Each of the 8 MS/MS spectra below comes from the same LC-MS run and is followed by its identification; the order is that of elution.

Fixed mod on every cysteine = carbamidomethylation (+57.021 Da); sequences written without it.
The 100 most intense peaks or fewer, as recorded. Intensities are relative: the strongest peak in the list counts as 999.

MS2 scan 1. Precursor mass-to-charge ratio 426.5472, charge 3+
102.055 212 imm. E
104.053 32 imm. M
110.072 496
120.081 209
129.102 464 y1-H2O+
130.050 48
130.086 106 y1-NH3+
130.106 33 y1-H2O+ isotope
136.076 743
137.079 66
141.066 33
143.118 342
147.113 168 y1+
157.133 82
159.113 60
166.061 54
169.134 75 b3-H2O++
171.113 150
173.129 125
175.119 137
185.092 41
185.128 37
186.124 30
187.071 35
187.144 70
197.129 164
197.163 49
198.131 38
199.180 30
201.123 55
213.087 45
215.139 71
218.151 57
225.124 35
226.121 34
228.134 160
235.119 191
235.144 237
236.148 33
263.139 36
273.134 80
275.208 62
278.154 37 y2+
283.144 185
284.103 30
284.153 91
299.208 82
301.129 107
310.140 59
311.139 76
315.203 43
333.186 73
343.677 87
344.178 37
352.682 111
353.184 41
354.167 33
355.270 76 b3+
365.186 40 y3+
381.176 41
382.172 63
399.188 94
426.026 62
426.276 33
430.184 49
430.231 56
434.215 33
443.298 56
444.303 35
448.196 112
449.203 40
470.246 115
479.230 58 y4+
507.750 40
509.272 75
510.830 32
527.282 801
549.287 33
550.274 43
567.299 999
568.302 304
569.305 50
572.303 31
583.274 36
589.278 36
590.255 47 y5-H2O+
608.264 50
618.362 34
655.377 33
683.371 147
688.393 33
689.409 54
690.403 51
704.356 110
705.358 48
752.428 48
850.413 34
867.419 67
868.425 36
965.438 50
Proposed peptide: KLLEGEENSMK
Estimated confidence: good, 90%
Mods: none; Chemical formula: C53H92N14O20S; Intensity explained: 13%; Precursor neutral mass: 1276.620 Da
Likely interfering peptide: AVGVPPDAK [z=2] - 171.113 -> b2+, 218.151 -> y2+, 228.134 -> b3+, 430.231 -> y4+, 527.282 -> y5+, 683.371 -> y7+

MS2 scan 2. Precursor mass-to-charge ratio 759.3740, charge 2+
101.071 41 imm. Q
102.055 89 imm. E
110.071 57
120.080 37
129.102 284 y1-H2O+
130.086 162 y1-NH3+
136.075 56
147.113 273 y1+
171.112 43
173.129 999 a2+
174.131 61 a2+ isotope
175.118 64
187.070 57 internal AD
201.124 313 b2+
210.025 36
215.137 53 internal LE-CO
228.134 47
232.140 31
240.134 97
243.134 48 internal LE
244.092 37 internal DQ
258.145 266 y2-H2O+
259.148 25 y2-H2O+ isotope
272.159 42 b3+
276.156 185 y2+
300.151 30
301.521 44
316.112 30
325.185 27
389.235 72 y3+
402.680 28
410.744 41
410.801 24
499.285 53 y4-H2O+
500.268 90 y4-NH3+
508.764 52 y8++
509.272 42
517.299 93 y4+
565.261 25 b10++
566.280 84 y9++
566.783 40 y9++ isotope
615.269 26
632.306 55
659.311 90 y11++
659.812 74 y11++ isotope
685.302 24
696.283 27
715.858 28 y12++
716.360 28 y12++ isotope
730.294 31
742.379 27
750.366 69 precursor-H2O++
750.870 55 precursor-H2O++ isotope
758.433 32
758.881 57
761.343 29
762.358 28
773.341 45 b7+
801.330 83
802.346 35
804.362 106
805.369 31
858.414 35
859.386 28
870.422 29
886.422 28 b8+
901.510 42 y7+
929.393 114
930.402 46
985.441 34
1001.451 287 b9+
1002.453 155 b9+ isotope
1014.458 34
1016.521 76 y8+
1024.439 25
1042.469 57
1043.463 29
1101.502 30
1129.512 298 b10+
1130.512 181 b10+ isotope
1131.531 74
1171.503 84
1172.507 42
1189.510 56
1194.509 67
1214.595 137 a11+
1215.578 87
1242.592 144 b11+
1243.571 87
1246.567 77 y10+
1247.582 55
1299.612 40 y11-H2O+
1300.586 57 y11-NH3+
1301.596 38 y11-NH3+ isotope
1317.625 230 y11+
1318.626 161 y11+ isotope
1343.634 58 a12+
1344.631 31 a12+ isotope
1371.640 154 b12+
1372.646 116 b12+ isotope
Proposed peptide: SIADDDRIDQLEK
Estimated confidence: firm, 99%
Mods: none; Chemical formula: C62H104N18O26; Intensity explained: 72%; Precursor neutral mass: 1516.733 Da

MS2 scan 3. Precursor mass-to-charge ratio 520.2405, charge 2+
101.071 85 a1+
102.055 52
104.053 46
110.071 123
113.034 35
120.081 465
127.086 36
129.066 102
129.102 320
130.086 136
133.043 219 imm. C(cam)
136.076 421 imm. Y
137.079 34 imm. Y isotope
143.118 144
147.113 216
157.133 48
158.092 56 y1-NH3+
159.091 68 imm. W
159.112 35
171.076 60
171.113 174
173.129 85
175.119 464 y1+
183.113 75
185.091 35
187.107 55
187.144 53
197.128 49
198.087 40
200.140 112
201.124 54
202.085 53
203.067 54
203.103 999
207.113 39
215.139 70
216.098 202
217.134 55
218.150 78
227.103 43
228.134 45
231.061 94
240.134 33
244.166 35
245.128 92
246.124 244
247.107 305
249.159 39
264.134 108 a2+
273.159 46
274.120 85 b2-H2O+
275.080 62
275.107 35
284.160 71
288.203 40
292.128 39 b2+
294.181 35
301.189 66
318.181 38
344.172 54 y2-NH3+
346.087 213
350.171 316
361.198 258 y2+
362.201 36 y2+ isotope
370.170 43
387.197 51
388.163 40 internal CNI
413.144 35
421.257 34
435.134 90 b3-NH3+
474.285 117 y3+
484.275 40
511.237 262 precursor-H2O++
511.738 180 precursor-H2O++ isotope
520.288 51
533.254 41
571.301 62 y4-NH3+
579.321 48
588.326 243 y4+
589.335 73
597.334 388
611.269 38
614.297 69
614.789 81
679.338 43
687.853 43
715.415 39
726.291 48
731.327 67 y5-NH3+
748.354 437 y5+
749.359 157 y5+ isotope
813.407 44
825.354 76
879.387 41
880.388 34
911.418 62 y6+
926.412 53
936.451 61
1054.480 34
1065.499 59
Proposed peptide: QYCNIWR
Estimated confidence: firm, 99%
Mods: only the fixed ones; Chemical formula: C46H66N14O12S; Intensity explained: 33%; Precursor neutral mass: 1038.466 Da

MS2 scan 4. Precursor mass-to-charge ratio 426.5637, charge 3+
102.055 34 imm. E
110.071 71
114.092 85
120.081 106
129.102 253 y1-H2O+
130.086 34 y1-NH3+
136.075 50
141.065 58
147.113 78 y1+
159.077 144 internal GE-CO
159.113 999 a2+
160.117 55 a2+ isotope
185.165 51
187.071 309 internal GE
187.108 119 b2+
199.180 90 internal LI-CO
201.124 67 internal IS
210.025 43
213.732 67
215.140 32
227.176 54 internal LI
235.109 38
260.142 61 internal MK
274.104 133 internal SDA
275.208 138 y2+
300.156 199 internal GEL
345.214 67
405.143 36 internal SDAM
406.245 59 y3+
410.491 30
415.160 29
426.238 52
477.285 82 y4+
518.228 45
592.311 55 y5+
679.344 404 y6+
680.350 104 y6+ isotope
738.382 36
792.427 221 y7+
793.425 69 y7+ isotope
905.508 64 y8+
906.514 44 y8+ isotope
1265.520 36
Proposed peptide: SVGELISDAMKK
Estimated confidence: firm, 99%
Mods: none; Chemical formula: C54H96N14O19S; Intensity explained: 81%; Precursor neutral mass: 1276.669 Da

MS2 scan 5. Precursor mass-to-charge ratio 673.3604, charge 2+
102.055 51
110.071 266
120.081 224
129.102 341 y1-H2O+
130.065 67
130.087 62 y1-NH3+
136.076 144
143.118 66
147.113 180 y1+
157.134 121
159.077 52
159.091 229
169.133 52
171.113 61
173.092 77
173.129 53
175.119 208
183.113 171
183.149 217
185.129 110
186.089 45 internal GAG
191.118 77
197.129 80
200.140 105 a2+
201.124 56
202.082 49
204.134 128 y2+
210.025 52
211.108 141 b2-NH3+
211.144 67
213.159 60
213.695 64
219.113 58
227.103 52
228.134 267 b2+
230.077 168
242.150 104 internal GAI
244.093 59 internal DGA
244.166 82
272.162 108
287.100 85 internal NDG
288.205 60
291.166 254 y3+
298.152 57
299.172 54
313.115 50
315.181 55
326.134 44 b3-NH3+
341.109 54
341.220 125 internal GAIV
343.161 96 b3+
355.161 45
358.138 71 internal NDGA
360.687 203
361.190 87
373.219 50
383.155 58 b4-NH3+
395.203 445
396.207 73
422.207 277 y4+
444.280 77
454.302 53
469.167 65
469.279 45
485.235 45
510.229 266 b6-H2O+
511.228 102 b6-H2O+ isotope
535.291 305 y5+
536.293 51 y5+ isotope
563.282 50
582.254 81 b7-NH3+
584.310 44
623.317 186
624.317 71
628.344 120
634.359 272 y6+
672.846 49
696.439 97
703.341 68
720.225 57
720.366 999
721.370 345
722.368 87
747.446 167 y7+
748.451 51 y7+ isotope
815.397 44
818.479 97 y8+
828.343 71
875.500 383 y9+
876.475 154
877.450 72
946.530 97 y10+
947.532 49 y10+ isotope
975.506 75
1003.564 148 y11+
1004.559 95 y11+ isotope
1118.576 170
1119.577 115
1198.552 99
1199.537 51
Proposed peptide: LNDGAGAIVLMSGK
Estimated confidence: firm, 99%
Mods: none; Chemical formula: C57H100N16O19S; Intensity explained: 37%; Precursor neutral mass: 1344.706 Da

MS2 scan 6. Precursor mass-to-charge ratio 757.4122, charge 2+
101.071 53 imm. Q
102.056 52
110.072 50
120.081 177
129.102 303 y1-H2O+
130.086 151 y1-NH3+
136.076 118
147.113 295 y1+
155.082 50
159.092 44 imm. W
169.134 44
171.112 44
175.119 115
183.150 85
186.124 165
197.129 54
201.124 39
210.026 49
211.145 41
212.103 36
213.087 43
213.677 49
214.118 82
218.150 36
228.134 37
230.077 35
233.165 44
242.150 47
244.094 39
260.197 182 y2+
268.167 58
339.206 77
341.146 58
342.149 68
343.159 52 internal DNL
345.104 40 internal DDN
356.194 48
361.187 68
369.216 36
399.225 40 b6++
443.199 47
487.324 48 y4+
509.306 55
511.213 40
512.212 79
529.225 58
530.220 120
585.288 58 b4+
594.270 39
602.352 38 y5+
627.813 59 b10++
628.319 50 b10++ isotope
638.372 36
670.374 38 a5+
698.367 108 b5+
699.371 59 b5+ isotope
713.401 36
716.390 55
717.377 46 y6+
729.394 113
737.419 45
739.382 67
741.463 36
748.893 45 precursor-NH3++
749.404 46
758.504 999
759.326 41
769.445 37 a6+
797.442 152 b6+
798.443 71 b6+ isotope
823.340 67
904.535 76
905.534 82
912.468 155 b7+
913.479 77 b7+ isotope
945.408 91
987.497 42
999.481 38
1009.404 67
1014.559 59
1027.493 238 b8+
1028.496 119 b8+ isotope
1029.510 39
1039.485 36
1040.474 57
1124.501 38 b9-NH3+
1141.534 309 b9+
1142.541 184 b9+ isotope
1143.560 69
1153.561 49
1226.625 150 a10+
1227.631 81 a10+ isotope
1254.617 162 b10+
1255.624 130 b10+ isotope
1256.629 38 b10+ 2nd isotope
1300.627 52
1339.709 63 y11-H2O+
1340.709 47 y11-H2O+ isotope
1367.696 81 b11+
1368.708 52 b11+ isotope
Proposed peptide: RQWNLVDDNLLK
Estimated confidence: firm, 99%
Mods: none; Chemical formula: C67H108N20O20; Intensity explained: 45%; Precursor neutral mass: 1512.810 Da

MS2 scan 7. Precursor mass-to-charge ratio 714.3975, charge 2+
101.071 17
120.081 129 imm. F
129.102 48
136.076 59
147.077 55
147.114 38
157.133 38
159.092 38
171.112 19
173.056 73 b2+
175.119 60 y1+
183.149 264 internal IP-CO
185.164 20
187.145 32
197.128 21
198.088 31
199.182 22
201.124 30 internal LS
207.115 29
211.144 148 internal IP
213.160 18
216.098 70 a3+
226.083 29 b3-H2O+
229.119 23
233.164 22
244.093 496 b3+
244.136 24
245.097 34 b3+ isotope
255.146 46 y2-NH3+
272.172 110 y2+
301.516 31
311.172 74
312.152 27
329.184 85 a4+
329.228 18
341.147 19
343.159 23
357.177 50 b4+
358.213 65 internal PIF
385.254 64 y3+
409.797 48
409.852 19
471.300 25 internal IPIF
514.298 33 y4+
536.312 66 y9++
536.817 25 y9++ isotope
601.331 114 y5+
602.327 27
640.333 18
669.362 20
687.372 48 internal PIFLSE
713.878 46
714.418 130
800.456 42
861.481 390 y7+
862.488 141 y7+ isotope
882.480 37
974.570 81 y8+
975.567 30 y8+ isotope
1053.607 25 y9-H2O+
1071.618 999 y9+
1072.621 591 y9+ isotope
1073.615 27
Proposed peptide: GDAIPIFLSEIPR
Estimated confidence: firm, 99%
Mods: none; Chemical formula: C66H106N16O19; Intensity explained: 79%; Precursor neutral mass: 1426.780 Da

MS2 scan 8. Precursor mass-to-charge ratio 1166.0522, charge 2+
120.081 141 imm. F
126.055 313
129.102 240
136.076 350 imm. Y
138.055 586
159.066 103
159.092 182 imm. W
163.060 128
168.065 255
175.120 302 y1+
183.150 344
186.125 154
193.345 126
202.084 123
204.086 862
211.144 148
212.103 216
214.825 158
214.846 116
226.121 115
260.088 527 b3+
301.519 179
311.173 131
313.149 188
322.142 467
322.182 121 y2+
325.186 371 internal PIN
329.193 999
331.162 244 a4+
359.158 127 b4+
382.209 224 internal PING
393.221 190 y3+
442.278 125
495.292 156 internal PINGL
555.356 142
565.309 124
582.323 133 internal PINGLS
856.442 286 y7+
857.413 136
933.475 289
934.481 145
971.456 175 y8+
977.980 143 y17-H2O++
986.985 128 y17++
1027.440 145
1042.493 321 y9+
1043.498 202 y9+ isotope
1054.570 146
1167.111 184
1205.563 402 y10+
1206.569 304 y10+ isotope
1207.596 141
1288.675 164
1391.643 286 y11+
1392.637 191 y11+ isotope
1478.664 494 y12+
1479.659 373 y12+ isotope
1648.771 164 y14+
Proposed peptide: SDGVPINGLSWYADQTYAAFR
Estimated confidence: firm, 99%
Mods: none; Chemical formula: C106H151N27O33; Intensity explained: 46%; Precursor neutral mass: 2330.090 Da

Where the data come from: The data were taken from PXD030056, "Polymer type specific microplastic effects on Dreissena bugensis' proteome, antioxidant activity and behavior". This one is from Dreissena rostriformis bugensis. Digestive gland lysed in urea/thiourea/CHAPS buffer, sonicated, reduced, alkylated and trypsin-digested in solution; nano-LC on PepMap C18 (50 cm) with 170 min gradient; Q Exactive HF-X data-dependent acquisition, top 15. The sample: material: digestive gland. enzyme=trypsin. The instrument in this experiment was Q Exactive HF-X.